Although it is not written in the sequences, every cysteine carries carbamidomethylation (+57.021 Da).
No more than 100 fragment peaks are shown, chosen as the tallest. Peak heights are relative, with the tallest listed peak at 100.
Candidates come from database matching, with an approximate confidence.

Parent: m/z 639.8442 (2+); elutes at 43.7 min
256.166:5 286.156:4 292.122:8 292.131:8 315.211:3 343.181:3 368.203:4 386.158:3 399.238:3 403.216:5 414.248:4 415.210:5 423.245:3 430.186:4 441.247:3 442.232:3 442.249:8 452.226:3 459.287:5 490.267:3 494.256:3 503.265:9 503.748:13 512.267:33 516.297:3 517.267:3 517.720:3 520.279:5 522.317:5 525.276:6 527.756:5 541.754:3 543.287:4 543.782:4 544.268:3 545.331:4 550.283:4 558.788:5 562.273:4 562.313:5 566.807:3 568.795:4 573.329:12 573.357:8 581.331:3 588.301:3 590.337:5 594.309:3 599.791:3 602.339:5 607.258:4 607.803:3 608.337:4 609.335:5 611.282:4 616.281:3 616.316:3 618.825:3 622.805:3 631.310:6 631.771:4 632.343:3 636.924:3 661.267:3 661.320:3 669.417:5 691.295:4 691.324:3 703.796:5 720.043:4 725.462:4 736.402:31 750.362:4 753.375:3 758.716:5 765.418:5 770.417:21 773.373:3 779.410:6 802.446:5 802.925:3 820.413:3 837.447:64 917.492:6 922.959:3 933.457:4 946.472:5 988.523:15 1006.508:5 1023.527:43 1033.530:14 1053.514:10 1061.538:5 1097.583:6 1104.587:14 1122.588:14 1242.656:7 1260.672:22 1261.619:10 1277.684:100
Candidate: VGVWTYNIQAK 99%
Mods: none
Elemental formula: C60H91N15O16
Matched intensity: 36%
Backbone bonds with an ion: 7 of 10
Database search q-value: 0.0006
Protein: Calcium-activated chloride channel regulator 1 (CLCA4, Q3SYU0)
Observed mass: 1277.674 Da
Order not fixed by the main ion series: V1-G2, I8-Q9, A10-K11
Annotated peaks: 256.166 b3+, 414.248 a4+, 442.249 b4+, 459.287 y4+, 503.265 y8-H2O++, 503.748 y8-NH3++, 512.267 y8++, 525.276 b5-H2O+, 543.287 b5+, 573.329 y5+, 736.402 y6+, 820.413 b7+, 837.447 y7+, 1006.508 y8-NH3+, 1023.527 y8+, 1061.538 b9+, 1104.587 y9-H2O+, 1122.588 y9+

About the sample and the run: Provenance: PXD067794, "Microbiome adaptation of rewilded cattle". Taxonomy: Bos taurus. Experimental condition: material: feces; setting: rewilded free-ranging herd, forest and coastal foraging; extract: microbial cell protein, in-gel tryptic digest. The proteins were cleaved with trypsin. The experiment used timsTOF Pro as its mass spectrometer.